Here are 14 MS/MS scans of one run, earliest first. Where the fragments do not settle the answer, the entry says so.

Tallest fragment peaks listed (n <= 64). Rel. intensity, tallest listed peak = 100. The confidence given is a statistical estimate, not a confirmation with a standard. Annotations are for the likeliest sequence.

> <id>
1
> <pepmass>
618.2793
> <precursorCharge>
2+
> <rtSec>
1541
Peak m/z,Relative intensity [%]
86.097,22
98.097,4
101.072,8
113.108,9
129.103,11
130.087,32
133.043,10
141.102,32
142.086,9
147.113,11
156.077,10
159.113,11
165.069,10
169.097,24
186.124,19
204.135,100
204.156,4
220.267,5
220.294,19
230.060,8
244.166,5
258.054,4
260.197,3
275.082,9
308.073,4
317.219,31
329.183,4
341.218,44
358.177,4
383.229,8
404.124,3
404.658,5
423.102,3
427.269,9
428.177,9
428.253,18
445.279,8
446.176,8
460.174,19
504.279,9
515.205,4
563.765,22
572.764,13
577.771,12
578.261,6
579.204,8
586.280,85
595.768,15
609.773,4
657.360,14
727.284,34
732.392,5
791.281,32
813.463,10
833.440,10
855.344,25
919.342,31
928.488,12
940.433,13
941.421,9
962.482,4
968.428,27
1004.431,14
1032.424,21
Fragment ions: none made
Candidates: no peptide assigned

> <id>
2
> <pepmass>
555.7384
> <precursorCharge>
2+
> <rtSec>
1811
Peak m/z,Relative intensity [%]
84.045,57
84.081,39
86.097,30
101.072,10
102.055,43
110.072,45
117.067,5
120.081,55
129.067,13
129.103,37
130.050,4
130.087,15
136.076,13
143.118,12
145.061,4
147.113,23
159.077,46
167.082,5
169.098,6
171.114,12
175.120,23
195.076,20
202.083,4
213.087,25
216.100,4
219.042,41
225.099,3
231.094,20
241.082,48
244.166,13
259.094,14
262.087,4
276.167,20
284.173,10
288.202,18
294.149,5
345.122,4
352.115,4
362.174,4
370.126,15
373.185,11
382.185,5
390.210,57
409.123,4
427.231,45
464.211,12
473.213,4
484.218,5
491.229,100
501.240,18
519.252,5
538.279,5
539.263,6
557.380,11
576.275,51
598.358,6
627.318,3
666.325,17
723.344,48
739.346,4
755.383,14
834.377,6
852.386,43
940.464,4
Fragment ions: 84.045 imm E-H2O; 102.055 a1+; 120.081 imm F; 175.120 y1+; 241.082 b2-H2O+; 259.094 b2+; 276.167 y2+; 362.174 y5++; 370.126 b3-H2O+; 373.185 y3-NH3+; 390.210 y3+; 576.275 y4+; 723.344 y5+; 834.377 y6-H2O+; 852.386 y6+
Candidates:
  EEEFE[Carbamidomethyl]NTR 0.75
  other 0.25

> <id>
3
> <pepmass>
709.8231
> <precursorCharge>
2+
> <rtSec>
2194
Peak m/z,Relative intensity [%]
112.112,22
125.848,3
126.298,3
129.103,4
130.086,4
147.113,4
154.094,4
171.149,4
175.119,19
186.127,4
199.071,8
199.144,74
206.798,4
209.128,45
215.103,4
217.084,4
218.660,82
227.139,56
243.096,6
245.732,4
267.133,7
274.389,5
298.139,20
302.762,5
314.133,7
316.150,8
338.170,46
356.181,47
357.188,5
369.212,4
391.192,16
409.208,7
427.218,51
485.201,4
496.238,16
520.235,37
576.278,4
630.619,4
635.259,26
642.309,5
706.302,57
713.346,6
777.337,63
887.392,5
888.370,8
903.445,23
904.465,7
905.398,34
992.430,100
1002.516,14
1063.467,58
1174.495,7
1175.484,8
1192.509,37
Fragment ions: 112.112 a1+; 175.119 y1+; 199.071 internal SE-H2O; 199.144 a2+; 209.128 b2-H2O+; 217.084 internal SE; 227.139 b2+; 338.170 b3-H2O+; 356.181 b3+; 391.192 y3+; 409.208 b4-H2O+; 427.218 b4+; 496.238 b5-H2O+; 520.235 y4+; 635.259 y5+; 642.309 b6+; 706.302 y6+; 713.346 b7+; 777.337 y7+; 887.392 y8-H2O+; 888.370 y8-NH3+; 905.398 y8+; 992.430 y9+; 1063.467 y10+; 1174.495 y11-H2O+; 1175.484 y11-NH3+; 1192.509 y11+
Candidates:
  [Delta:H(2)C(2)]-LSEASQAADESER 0.80
  other 0.20

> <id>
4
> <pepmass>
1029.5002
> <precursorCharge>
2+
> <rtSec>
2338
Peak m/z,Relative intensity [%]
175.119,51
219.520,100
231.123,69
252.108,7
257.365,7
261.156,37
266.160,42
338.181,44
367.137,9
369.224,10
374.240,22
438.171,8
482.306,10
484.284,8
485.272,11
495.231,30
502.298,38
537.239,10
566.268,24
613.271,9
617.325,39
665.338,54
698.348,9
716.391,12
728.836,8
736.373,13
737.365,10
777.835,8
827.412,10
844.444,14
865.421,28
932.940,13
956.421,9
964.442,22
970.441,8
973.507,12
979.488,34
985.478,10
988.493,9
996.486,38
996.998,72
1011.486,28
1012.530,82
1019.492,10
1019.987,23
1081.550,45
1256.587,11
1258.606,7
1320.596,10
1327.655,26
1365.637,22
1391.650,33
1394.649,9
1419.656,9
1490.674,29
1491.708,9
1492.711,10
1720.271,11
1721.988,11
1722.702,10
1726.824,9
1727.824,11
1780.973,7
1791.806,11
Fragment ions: 261.156 y2+; 266.160 b2+; 367.137 internal HND; 374.240 y3+; 438.171 internal HNDA; 484.284 y4-H2O+; 485.272 y4-NH3+; 495.231 b4+; 502.298 y4+; 566.268 b5+; 617.325 y5+; 665.338 b6+; 716.391 y6+; 736.373 b7+; 777.835 b14++; 844.444 y7+; 865.421 b8+; 964.442 y17++; 973.507 y8+; 996.486 precursor-CH4SO++; 1019.492 precursor-H2O++; 1019.987 precursor-NH3++; 1320.596 y11+; 1327.655 y12-CH4SO+; 1391.650 y12+; 1726.824 y16-CH4SO+; 1727.824 y16-CH4SO+ M+1
Candidates:
  KHNDAVAEM[Oxidation]AEQVDQLNK isolated at M+2 0.99

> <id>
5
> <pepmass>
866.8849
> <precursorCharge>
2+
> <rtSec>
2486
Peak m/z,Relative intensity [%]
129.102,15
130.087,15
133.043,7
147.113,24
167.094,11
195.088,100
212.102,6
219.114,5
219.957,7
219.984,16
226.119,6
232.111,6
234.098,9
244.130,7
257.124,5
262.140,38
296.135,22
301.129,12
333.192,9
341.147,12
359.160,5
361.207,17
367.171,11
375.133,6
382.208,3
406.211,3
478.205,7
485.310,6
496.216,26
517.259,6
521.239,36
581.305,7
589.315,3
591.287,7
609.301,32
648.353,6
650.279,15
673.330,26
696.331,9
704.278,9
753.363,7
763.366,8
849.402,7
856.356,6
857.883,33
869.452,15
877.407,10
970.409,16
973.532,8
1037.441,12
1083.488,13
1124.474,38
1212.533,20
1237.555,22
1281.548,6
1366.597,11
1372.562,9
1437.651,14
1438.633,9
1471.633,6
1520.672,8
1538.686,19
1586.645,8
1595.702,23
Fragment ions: 129.102 y1-H2O+; 130.087 y1-NH3+; 133.043 imm C(cam); 147.113 y1+; 167.094 a2+; 195.088 b2+; 244.130 y2-H2O+; 262.140 y2+; 296.135 b3+; 361.207 y3+; 367.171 b4+; 375.133 internal C[Carbamidomethyl]VD; 478.205 b5-H2O+; 496.216 b5+; 521.239 y4+; 581.305 a6+; 591.287 b6-H2O+; 609.301 b6+; 650.279 y5+; 696.331 b7+; 763.366 y6+; 856.356 b8+; 857.883 precursor-H2O++; 877.407 y7+; 970.409 b9+; 1037.441 y8+; 1083.488 b10+; 1124.474 y9+; 1212.533 b11+; 1237.555 y10+; 1366.597 y11+; 1372.562 b12+; 1471.633 b13+; 1520.672 y13-H2O+; 1538.686 y13+; 1586.645 b14+; 1595.702 y14+
Candidates:
  HGTAEISC[Carbamidomethyl]NLEC[Carbamidomethyl]VDK 0.99

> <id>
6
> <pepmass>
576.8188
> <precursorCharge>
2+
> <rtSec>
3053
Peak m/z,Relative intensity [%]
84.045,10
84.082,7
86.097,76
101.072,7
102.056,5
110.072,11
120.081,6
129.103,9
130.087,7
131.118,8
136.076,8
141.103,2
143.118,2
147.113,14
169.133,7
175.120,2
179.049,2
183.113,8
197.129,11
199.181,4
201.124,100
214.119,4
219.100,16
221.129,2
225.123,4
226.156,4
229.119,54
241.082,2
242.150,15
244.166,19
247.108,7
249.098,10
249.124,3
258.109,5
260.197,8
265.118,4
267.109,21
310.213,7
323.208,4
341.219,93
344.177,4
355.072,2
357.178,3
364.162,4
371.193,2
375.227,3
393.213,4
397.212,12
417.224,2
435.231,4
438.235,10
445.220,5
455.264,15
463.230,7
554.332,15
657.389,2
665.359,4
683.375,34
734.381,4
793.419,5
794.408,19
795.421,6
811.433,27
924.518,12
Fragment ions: 84.045 imm Q-NH3; 84.082 imm K-NH3; 86.097 imm L/I; 101.072 imm Q; 129.103 y1-H2O+; 130.087 y1-NH3+; 147.113 y1+; 201.124 a2+; 214.119 internal VN; 226.156 y2-H2O+; 229.119 b2+; 242.150 internal LQ; 244.166 y2+; 258.109 internal QQ[Deamidated]; 323.208 y3-H2O+; 341.219 y3+; 357.178 internal QQ[Deamidated]V; 371.193 internal LQQ[Deamidated]; 438.235 y4-NH3+; 455.264 y4+; 554.332 y5+; 683.375 y6+; 794.408 b7-H2O+; 811.433 y7+; 924.518 y8+
Candidates:
  DLLQQ[Deamidated]VNPPK 0.95

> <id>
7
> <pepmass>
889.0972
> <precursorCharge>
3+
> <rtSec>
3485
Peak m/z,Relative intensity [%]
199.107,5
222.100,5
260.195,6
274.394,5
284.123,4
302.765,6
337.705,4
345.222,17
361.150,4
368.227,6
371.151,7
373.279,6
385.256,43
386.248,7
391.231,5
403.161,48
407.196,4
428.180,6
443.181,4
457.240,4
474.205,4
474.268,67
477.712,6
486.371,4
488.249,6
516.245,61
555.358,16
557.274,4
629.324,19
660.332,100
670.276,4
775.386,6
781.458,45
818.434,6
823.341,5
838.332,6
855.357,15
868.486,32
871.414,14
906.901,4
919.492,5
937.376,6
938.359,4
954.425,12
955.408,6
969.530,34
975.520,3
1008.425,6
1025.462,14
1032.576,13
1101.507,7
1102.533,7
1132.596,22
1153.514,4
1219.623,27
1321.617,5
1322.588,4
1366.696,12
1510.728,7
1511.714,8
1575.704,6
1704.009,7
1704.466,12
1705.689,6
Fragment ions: 284.123 internal PEG; 368.227 y3-NH3+; 385.256 y3+; 391.231 y7++; 555.358 y5+; 670.276 b7+; 781.458 y7+; 838.332 b9-NH3+; 855.357 b9+; 868.486 y8+; 954.425 b10+; 969.530 y9+; 1008.425 b11-NH3+; 1025.462 b11+; 1132.596 y10+; 1153.514 b12+; 1219.623 y11+; 1366.696 y12+
Candidates:
  NPGTDNAGQVAQGSFSYTSPEGIPIR isolated at M+2 0.99

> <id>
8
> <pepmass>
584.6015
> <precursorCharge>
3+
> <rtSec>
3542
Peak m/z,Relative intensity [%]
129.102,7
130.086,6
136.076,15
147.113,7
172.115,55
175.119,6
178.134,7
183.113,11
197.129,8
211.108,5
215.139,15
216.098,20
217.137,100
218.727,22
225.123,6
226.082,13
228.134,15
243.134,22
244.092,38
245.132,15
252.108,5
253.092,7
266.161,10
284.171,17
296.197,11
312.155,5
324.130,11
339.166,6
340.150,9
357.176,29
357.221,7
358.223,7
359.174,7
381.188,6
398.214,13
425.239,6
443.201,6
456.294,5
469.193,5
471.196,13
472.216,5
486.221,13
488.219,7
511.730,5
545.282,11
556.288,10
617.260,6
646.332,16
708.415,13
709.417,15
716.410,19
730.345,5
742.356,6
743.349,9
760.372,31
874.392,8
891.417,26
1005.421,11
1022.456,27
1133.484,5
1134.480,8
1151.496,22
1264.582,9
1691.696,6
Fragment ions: 129.102 y1-H2O+; 130.086 y1-NH3+; 147.113 y1+; 215.139 internal EL-CO; 216.098 internal NT; 217.137 a2+; 225.123 internal EL-H2O; 226.082 internal NE-H2O; 228.134 internal LN; 243.134 internal EL; 244.092 internal NE; 245.132 b2+; 252.108 internal NH; 266.161 y2-H2O+; 284.171 y2+; 339.166 internal LNE-H2O; 357.176 internal LNE; 359.174 b3+; 381.188 y3-NH3+; 398.214 y3+; 486.221 internal NELE; 488.219 b4+; 511.730 y8++; 545.282 y4+; 646.332 y5+; 730.345 b6+; 742.356 y6-H2O+; 743.349 y6-NH3+; 760.372 y6+; 874.392 y7-NH3+; 891.417 y7+; 1005.421 y8-NH3+; 1022.456 y8+; 1133.484 y9-H2O+; 1134.480 y9-NH3+; 1151.496 y9+; 1264.582 y10+
Candidates:
  MLNELEMMNTFNHK 0.99

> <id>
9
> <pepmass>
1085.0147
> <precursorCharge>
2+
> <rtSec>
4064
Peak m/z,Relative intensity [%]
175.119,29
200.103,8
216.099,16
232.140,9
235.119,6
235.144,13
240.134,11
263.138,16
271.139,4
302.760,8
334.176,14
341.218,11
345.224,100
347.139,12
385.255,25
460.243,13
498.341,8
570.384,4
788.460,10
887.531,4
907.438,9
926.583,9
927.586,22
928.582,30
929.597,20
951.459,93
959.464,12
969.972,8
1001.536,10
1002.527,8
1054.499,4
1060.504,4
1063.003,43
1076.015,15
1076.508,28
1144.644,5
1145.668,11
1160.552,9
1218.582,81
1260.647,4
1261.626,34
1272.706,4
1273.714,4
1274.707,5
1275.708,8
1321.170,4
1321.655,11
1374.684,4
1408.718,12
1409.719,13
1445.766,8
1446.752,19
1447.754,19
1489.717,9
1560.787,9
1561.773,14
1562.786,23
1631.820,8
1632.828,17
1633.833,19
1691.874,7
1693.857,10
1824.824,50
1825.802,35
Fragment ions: 175.119 y1+; 216.099 b2+; 232.140 y2+; 345.224 y3+; 347.139 b3+; 951.459 b8+; 959.464 y8+; 1060.504 y9+; 1076.015 precursor-H2O++; 1076.508 precursor-NH3++; 1218.582 y11+; 1824.824 b16+
Candidates:
  TNMLLQLDGTTPIC[Carbamidomethyl]EDIGR + a sodium ion in place of a proton (+21.982 Da) (site open) 0.90

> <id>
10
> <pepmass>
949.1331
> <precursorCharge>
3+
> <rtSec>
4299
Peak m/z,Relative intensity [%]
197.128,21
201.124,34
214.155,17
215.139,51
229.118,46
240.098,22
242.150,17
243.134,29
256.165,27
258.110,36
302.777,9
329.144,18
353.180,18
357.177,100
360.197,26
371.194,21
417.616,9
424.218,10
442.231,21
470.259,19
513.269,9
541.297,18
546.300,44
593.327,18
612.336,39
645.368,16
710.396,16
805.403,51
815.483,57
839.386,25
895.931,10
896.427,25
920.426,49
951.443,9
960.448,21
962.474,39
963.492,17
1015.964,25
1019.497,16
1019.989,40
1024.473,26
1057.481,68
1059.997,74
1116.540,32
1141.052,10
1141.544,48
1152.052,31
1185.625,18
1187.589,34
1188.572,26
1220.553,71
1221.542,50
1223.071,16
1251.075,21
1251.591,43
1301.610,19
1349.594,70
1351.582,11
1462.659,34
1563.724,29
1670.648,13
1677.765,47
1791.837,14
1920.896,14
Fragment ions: 197.128 internal TL-H2O; 201.124 a2+; 214.155 internal QI-CO; 215.139 internal TL; 229.118 b2+; 240.098 internal EQ-H2O; 242.150 internal QI; 243.134 internal EL; 256.165 internal IAA; 258.110 internal EQ; 329.144 internal AQE; 353.180 internal EQI-H2O; 357.177 b3+; 360.197 y3+; 371.194 internal EQI; 442.231 internal EQIA; 470.259 b4+; 541.297 b5+; 546.300 y5+; 612.336 b6+; 645.368 y6+; 805.403 y7+; 839.386 y14++; 895.931 y15++; 896.427 y15++ M+1; 920.426 y8+; 951.443 y16-H2O++; 960.448 y16++; 1015.964 y17-NH3++; 1024.473 y17++; 1057.481 y9+; 1059.997 y18++; 1116.540 y19++; 1141.052 b20-NH3++; 1141.544 b20-NH3++ M+1; 1152.052 y20++; 1187.589 y21++; 1220.553 y10+; 1349.594 y11+; 1462.659 y12+; 1563.724 y13+; 1677.765 y14+
Candidates:
  VEQIAAIAQELNTLEYHDC[Carbamidomethyl]VSVNAR isolated at M+2 0.90

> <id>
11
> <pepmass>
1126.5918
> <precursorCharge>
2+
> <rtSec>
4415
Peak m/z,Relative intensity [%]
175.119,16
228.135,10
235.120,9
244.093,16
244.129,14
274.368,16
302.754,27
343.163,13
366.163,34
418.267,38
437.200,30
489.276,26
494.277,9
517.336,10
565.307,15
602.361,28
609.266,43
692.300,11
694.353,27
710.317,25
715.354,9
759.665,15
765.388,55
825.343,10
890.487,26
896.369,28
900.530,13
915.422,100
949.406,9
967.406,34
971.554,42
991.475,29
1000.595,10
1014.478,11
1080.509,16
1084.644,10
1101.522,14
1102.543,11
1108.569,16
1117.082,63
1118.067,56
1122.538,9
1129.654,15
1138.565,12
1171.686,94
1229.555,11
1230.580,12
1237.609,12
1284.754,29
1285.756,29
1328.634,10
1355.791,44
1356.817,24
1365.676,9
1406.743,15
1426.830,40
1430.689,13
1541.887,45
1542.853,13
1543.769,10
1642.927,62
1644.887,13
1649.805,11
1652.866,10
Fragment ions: 175.119 y1+; 228.135 internal LGG; 244.093 internal GAD; 343.163 internal GADV; 489.276 y5+; 602.361 y6+; 609.266 b6+; 692.300 b7-H2O+; 710.317 b7+; 825.343 b8+; 890.487 y18++; 896.369 b9+; 900.530 y9+; 949.406 b10-H2O+; 967.406 b10+; 971.554 y10+; 1080.509 b11+; 1084.644 y11+; 1117.082 precursor-H2O++; 1171.686 y12+; 1284.754 y13+; 1285.756 y13+ M+1; 1355.791 y14+; 1426.830 y15+; 1541.887 y16+; 1642.927 y17+; 1649.805 b17+
Candidates:
  EGADVHTDAAISLAQAVLGGTVR isolated at M+1 0.99

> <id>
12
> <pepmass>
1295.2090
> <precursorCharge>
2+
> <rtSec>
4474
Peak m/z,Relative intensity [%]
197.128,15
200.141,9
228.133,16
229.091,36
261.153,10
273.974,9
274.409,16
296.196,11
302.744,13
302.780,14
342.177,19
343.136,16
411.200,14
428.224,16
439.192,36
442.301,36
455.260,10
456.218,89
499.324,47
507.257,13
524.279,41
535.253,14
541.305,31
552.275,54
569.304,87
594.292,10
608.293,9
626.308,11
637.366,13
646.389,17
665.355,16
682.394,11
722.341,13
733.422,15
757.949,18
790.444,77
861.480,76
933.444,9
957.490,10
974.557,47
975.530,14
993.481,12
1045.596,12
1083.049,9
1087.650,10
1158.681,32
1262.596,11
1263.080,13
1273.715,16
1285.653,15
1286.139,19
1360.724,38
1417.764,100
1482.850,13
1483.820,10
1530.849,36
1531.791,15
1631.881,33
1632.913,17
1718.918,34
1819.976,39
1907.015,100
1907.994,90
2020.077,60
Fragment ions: 197.128 internal PV; 200.141 a2+; 228.133 b2+; 229.091 internal NN; 296.196 internal PVV; 342.177 b3+; 343.136 internal NNN; 428.224 a4+; 439.192 b4-NH3+; 442.301 y4+; 455.260 internal NNII; 456.218 b4+; 499.324 y5+; 541.305 a5+; 552.275 b5-NH3+; 569.304 b5+; 637.366 y13++; 646.389 y6+; 665.355 b6-NH3+; 682.394 b6+; 733.422 y7+; 790.444 y8+; 861.480 y9+; 957.490 b9+; 974.557 y10+; 1087.650 y11+; 1158.681 y12+; 1273.715 y13+; 1360.724 y14+; 1417.764 y15+; 1530.849 y16+; 1631.881 y17+; 1718.918 y18+; 1819.976 y19+; 1907.015 y20+; 2020.077 y21+
Candidates:
  INNNIISTSTLGSDALLAGSFGPVVK isolated at M+1 0.99

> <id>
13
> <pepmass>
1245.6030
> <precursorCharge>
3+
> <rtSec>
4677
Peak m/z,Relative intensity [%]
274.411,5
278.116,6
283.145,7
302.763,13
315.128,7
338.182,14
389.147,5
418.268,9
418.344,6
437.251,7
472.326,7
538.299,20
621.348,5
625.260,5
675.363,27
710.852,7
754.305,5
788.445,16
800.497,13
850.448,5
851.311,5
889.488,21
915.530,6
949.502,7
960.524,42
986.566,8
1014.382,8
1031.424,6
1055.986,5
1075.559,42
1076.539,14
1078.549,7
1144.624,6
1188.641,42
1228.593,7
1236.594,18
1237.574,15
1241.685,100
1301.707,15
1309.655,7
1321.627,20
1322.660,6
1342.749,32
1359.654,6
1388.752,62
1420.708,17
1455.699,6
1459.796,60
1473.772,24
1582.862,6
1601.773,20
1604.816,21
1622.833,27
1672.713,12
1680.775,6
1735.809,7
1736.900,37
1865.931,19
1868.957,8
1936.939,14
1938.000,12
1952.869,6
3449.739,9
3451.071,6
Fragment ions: 315.128 internal ADQ; 338.182 b6-NH3++; 389.147 internal MEQ; 472.326 y4+; 621.348 y12++; 710.852 b13++; 800.497 y7+; 850.448 b8+; 915.530 y8+; 949.502 b9+; 986.566 y9+; 1055.986 b19-NH3++; 1078.549 b10+; 1144.624 y11+; 1241.685 y12+; 1321.627 b12+; 1342.749 y13+; 1420.708 b13+; 1473.772 y14+; 1604.816 y15+; 1680.775 b15+
Candidates:
  VIDNHLSAVENEVMEQSTMMMTPSAADQSIAIIR isolated at M+3 0.90

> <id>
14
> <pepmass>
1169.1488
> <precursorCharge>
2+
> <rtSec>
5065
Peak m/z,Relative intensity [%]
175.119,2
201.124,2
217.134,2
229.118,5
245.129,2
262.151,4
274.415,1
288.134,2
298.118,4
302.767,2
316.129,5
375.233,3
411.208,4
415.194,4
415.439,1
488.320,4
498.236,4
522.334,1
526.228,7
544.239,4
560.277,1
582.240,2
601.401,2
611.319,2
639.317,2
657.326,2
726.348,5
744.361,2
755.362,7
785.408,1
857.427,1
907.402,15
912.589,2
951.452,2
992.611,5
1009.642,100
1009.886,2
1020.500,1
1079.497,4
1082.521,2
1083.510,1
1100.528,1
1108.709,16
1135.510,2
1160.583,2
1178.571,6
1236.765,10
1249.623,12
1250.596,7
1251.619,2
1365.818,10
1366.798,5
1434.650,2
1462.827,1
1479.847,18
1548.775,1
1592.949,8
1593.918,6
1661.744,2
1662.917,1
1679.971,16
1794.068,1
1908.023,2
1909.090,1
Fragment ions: 175.119 y1+; 201.124 internal LS; 229.118 internal ID; 262.151 y2+; 288.134 a2+; 298.118 b2-H2O+; 316.129 b2+; 375.233 y3+; 411.208 b3-H2O+; 488.320 y4+; 526.228 b4-H2O+; 544.239 b4+; 601.401 y5+; 639.317 b5-H2O+; 657.326 b5+; 726.348 b6-H2O+; 744.361 b6+; 912.589 y8+; 992.611 y9-NH3+; 1009.642 y9+; 1082.521 b9-H2O+; 1083.510 b9-NH3+; 1100.528 b9+; 1108.709 y10+; 1236.765 y11+; 1365.818 y12+; 1462.827 y13-NH3+; 1479.847 y13+; 1592.949 y14+; 1679.971 y15+
Candidates:
  EWIDLSLNEQVPPTLLLLSR isolated at M+1 0.99

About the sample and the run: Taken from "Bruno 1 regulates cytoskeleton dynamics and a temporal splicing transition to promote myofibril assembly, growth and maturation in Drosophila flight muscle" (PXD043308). Source species: Drosophila melanogaster. The study examines how the CELF family RNA-binding protein Bruno 1 (Bru1) controls myofibril assembly, growth and maturation and a developmental splicing transition in Drosophila indirect flight muscle. Whole-proteome label-free mass spectrometry compared control (w1118) and bru1 mutant (bru1M2) flight muscle at 72 h after puparium formation and in 1-day adults, with 4 biological replicates per genotype, alongside mRNA-Seq. Sample details: material: flight muscle. Enzyme: trypsin. Instrument used: Q Exactive HF. Fragmentation used: HCD.